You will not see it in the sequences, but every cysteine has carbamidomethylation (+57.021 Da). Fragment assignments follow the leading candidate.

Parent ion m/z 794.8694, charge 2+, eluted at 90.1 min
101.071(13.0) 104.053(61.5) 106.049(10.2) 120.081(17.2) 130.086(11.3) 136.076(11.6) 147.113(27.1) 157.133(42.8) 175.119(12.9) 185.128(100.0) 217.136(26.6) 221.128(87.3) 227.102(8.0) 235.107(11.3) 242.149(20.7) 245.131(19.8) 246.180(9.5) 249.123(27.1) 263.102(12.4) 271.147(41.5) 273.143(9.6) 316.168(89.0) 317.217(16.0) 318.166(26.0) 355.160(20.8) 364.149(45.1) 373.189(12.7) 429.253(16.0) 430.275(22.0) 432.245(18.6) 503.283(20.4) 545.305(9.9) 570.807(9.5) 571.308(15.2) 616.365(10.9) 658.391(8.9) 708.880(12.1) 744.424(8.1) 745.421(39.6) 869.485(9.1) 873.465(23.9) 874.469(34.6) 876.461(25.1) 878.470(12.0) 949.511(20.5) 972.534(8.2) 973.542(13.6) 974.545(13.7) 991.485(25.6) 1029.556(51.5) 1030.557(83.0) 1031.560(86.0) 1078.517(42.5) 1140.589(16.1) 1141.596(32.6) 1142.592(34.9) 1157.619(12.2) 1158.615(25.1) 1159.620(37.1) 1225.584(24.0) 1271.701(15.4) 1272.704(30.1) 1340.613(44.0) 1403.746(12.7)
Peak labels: 175.119: y1 +R; 430.275: y4 +AAL; 545.305: y5 +D; 658.391: y6 +L; 745.421: y7 +S; 876.461: y8 +M; 991.485: y9 +D; 1078.517: y10 +S; 1225.584: y11 +F; 1340.613: y12 +D; 249.123: b2 +TF; 364.149: b3 +D; 221.128: a2; 104.053: Imm-M; 120.081: Imm-F
Candidate peptides:
- TFDFSDMSLDAALR (0.99)
Formula: C69H105N17O24S | Monoisotopic mass: 1587.7239 Da | Backbone bonds with an ion: 10 of 13 | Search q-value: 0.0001 | From protein: SEC7 domain-containing protein (AXG93_2446s1170, A0A176W8N8) | Protein positions: 677-690 | Protein's organism: Marchantia polymorpha | Observed mass: 1587.724 Da | Residues the ladder does not order: T1-F2, A11-L13
Apparently also in the isolation window: ALMLQGVEQLADAVK, 2+, precursor 793.43. Ions: 147.113: y1; 185.128: b2; 246.180: y2; 316.168: b3; 317.217: y3; 429.253: b4; 432.245: y4; 503.283: y5; 616.365: y6; 744.424: y7; 873.465: y8; 972.534: y9; 1029.556: y10; 1157.619: y11

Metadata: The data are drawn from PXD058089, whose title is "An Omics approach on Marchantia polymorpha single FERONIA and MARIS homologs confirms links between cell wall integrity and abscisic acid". The biological material was derived from Marchantia polymorpha. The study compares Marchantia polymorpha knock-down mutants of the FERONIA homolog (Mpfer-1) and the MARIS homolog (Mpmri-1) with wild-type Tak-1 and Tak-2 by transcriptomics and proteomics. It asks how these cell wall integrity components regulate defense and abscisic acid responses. Protein cleavage by trypsin. The mass spectrometer used was Q Exactive Plus, with HCD as the fragmentation method.